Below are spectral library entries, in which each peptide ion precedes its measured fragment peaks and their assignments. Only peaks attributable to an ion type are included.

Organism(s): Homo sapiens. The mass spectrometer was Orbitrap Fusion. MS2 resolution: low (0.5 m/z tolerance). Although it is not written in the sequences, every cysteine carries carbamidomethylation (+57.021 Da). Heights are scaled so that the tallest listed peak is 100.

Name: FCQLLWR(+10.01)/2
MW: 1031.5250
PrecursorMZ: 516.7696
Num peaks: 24
159.1 29 imm(W)
185.2 40 y1
280.1 11 a2
308.1 26 b2
353.2 15 y2-H2O
371.2 32 y2
372.2 5 y2 M+1
436.2 10 b3
466.3 8 y3-H2O
484.3 41 y3
485.3 9 y3 M+1
579.3 5 y4-H2O
597.4 55 y4
598.3 15 y4 M+1
644.4 5 b5-H2O
662.3 7 b5
707.4 16 y5-H2O
708.4 31 y5-NH3
709.4 9 y5-NH3 M+1
725.4 100 y5
726.5 38 y5 M+1
868.4 5 y6-NH3
885.4 48 y6
886.4 23 y6 M+1
Estimated confidence: 0.99

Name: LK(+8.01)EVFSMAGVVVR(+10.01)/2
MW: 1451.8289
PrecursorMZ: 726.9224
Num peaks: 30
185.1 19 y1
232.2 3 b2-H2O
250.2 24 b2
266.1 6 y2-H2O
284.2 5 y2
361.2 9 b3-H2O
365.3 11 y3-H2O
379.2 35 b3
380.2 6 b3 M+1
383.2 6 y3
450.3 5 a4
478.3 6 b4
482.3 3 y4
521.3 3 y5-H2O
539.4 11 y5
610.4 15 y6
611.3 5 y6 M+1
625.4 3 b5
670.5 12 y12 2+
741.4 19 y7
742.5 9 y7 M+1
828.4 54 y8
829.4 20 y8 M+1
957.5 5 y9-H2O
975.5 100 y9
976.5 45 y9 M+1
1074.5 61 y10
1075.5 30 y10 M+1
1203.6 88 y11
1204.6 58 y11 M+1
Estimated confidence: 0.99

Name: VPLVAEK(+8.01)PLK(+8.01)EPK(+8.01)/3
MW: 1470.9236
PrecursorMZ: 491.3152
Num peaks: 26
137.1 100 y1-H2O
155.1 23 y1
169.2 19 a2
197.1 16 b2
234.2 23 y2-H2O
252.1 88 y2
310.2 27 b3
363.2 19 y3-H2O
381.2 18 y3
382.2 6 y3 M+1
432.2 11 y7 2+
517.3 15 y4
532.4 34 y9 2+
582.0 51 y10 2+
612.4 15 y5-H2O
630.4 8 y5
638.4 29 y11 2+
687.0 12 y12 2+
709.4 8 y6-H2O
727.4 72 y6
728.4 19 y6 M+1
863.5 14 y7
992.6 12 y8
1063.6 22 y9
1064.5 11 y9 M+1
1162.7 7 y10
Estimated confidence: 0.99

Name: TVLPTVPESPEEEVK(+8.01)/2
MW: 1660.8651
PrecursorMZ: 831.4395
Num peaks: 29
155.1 3 y1
173.1 24 a2
183.1 3 b2-H2O
201.1 34 b2
254.1 4 y2
296.1 3 b3-H2O
314.1 8 b3
365.2 2 y3-H2O
393.2 3 b4-H2O
411.2 4 b4
526.4 10 y9 2+
593.3 4 b6-H2O
594.3 2 b6-H2O M+1
611.3 3 b6
738.4 13 y6
739.3 4 y6 M+1
825.4 12 y7
826.4 5 y7 M+1
954.4 3 y8
1033.4 4 y9-H2O
1051.5 100 y9
1052.4 44 y9 M+1
1150.5 8 y10 or b11
1251.5 6 y11
1252.5 3 y11 M+1
1261.6 2 b12-H2O
1262.5 2 b12-H2O M+1
1348.6 21 y12
1349.6 15 y12 M+1
Estimated confidence: 0.99

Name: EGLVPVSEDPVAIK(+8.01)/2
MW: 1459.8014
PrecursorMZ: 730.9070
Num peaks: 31
137.1 7 y1-H2O
155.1 7 y1
159.1 3 a2
169.1 25 b2-H2O
187.0 41 b2
268.1 12 y2
272.1 10 a3
282.1 12 b3-H2O
300.2 67 b3
339.2 6 y3
371.2 14 a4
381.2 7 b4-H2O
382.2 2 b4-H2O M+1
399.2 5 b4
532.0 26 y10 2+
535.4 47 y5
536.3 10 y5 M+1
650.4 6 y6
651.3 2 y6 M+1
779.4 5 y7
866.4 29 y8
867.4 10 y8 M+1
908.5 9 b9-H2O
909.4 5 b9-H2O M+1
965.5 10 y9
966.6 4 y9 M+1
1044.5 3 y10-H2O
1062.6 100 y10
1063.5 57 y10 M+1
1161.6 4 y11
1162.6 2 y11 M+1
Estimated confidence: 0.99